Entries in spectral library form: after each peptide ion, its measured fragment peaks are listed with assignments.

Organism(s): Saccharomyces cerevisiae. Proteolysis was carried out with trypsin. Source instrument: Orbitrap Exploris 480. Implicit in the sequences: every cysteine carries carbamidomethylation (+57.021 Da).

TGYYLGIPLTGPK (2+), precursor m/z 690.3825
101.0608 <50>
101.0708 <49>
105.0701 <99>
107.0495 <67>
107.0857 <76>
119.0857 <87>
121.1012 <59>
123.0811 <62>
125.0602 <92>
129.0703 <49>
129.1022 <177> y1-H2O
131.0858 <130>
133.1015 <96>
135.0815 <43>
136.0757 <999> immonium Y
145.1009 <55>
147.1142 <55> y1
149.0962 <87>
151.0752 <76>
157.1017 <43>
159.1176 <45>
161.0961 <50>
167.1076 <43>
173.1329 <43>
175.1144 <49>
177.0916 <62>
179.1076 <46>
183.1484 <71> internal IP-CO
193.1217 <57>
201.1266 <44>
211.1458 <66> internal IP
227.1403 <56> y2-NH3
244.1651 <68> y2
251.1033 <62>
277.1191 <53>
289.1798 <42>
294.1835 <46>
299.1389 <61>
301.1886 <97> y3
311.1339 <45>
322.1389 <367> b3
369.2120 <49> internal PLTG
390.2041 <61>
402.2356 <142> y4
425.1806 <74>
425.2554 <43>
431.7220 <46>
437.7206 <43>
438.3065 <43>
457.2075 <77> a4
485.2059 <50> b4
493.2363 <46>
538.2607 <149>
612.3723 <538> y6
651.3530 <56>
726.4620 <47>
782.4788 <418> y8
837.4514 <87>
875.4426 <44>
893.4537 <47>
895.5684 <243> y9
896.5643 <302>
1058.6267 <77> y10
1059.6334 <227>
Assignment confidence: 0.99

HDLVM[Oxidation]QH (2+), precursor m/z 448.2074
110.0712 <999> immonium H
110.0806 <53>
116.2846 <31>
129.1025 <97>
140.0103 <35>
149.0454 <62>
151.0423 <37>
156.0767 <409> y1
167.0550 <49>
168.0560 <54>
168.0937 <33>
169.0521 <75>
175.1182 <34>
181.1272 <34>
222.1234 <31>
224.0657 <41>
225.0407 <38>
253.0923 <295> b2
267.1085 <91> y2-NH3
325.1412 <34>
343.0171 <77>
344.0172 <98>
345.9936 <37>
346.1639 <48>
348.1649 <63> b3-H2O
359.0279 <50>
360.0294 <271>
361.0271 <302>
362.0265 <676>
366.1774 <111> b3
407.6987 <48>
416.2094 <115> parent-CH4SO 2+
418.3808 <38>
430.1945 <45>
431.1707 <70> y3
432.0865 <55>
437.2474 <64> a4
439.1958 <41>
465.2452 <149> b4
548.2876 <57>
579.3355 <51>
676.3394 <66> b6-CH4SO
677.3219 <56>
694.3549 <92> y6-CH4SO
740.3398 <37> b6
758.1887 <41>
758.3535 <99> y6
Assignment confidence: 0.98

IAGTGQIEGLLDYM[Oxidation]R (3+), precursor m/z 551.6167
102.0549 <381> immonium E
110.0717 <108>
120.0812 <181>
129.1027 <189>
131.0703 <105>
133.0864 <204>
136.0758 <146> immonium Y
143.1182 <108>
147.1126 <126>
157.1336 <177> a2
159.0768 <86>
171.1130 <86>
173.1294 <129>
175.0968 <111>
175.1184 <121> y1
185.1293 <181> b2
186.0877 <254>
187.0713 <94>
201.1232 <85>
251.1037 <78>
269.1252 <94>
273.1192 <87>
274.1877 <147>
299.1735 <110> internal GQI
326.1453 <101>
343.1980 <87> b4
383.1650 <101>
415.1937 <116>
417.2445 <111>
421.2189 <410> y3-CH4SO
428.7481 <359>
468.2643 <92>
479.2219 <132>
483.2572 <87>
485.2178 <338> y3
493.2421 <208>
496.2530 <227>
499.2876 <151>
500.2837 <113> a6
510.2688 <105> b6-H2O
511.2540 <85> b6-NH3
528.2795 <289> b6
536.2456 <528> y4-CH4SO
554.2603 <81>
578.3142 <82>
596.3278 <119>
600.2428 <761> y4
609.3394 <153>
613.3313 <159>
622.3204 <80>
641.3624 <127> b7
649.3311 <600> y5-CH4SO
667.3433 <212>
684.3750 <262>
713.3294 <572> y5
759.4348 <165>
809.4080 <216> b9-H2O
819.4378 <488> y7-CH4SO
827.4249 <185> b9
856.4912 <999>
883.4277 <306> y7
948.4785 <225> y8-CH4SO
1012.4689 <133> y8
1013.4896 <107>
Assignment confidence: 0.99